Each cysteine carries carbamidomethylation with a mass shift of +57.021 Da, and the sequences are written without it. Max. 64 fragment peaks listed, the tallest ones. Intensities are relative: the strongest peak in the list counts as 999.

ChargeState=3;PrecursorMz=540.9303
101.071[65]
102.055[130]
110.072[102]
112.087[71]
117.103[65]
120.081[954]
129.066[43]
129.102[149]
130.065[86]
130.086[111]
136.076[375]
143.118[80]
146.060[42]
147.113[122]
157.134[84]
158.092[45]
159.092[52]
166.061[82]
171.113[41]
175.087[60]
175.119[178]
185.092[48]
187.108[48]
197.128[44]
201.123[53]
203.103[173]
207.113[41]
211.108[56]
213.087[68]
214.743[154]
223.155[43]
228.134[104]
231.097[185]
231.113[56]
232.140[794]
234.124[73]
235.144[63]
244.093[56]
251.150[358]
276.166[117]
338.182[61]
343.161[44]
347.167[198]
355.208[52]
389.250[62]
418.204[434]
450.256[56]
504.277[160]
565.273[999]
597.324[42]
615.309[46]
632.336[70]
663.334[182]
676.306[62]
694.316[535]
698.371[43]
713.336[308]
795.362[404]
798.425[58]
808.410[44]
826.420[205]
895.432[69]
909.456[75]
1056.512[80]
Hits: {"LHSW[Trp->Kynurenin]AGGLTEFADGR": 0.85, "another sequence or form": 0.15}
Chemical formula: C71H105N21O23 | Calculated mass: 1619.7692 Da | Share of listed intensity explained: 72% | Bond coverage: 10 of 14 | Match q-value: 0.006 | Precursor neutral mass: 1619.769 Da | Order not fixed by the main ion series: L1-H2, W4-G7
Fragment annotation: [(565.273, "y5"), (120.081, "Imm-F"), (232.140, "y2"), (694.316, "y6"), (418.204, "y4"), (795.362, "y7"), (251.150, "b2"), (713.336, "b7"), (826.420, "b8"), (347.167, "y3"), (231.097, "TE internal"), (175.119, "y1"), (203.103, "TE-CO internal"), (102.055, "Imm-E"), (228.134, "GGL internal"), (110.072, "Imm-H"), (1056.512, "b10"), (143.118, "GL-CO internal"), (909.456, "b9-H2O"), (112.087, "Imm-R-NH3"), (213.087, "TE-H2O internal"), (101.071, "AG-CO internal"), (676.306, "y6-H2O"), (338.182, "b3"), (798.425, "a8"), (244.093, "ADG internal"), (159.092, "Imm-W"), (158.092, "y1-NH3"), (808.410, "b8-H2O"), (129.066, "AG internal"), (223.155, "a2"), (171.113, "GL internal")]

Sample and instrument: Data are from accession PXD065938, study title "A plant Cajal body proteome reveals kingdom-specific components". The biological source of the sample is Nicotiana benthamiana. Formaldehyde-fixed leaves; FANS then FAPS of CoilinA-GFP particles, ultracentrifugation; or TurboID biotin labelling with streptavidin enrichment. SDS-PAGE in-gel digestion, C18 StageTips; nanoLC-MS/MS on Exploris 480 (top20 HCD) or Q Exactive HF (top7). Experimental condition: material: leaf; extract: streptavidin-enriched biotinylated proteins; treatment: biotin labelling; method: Q Exactive HF, top7; pooled peak list. The digestion used trypsin. The software merged each recognised isotope cluster into one peak at charge 1.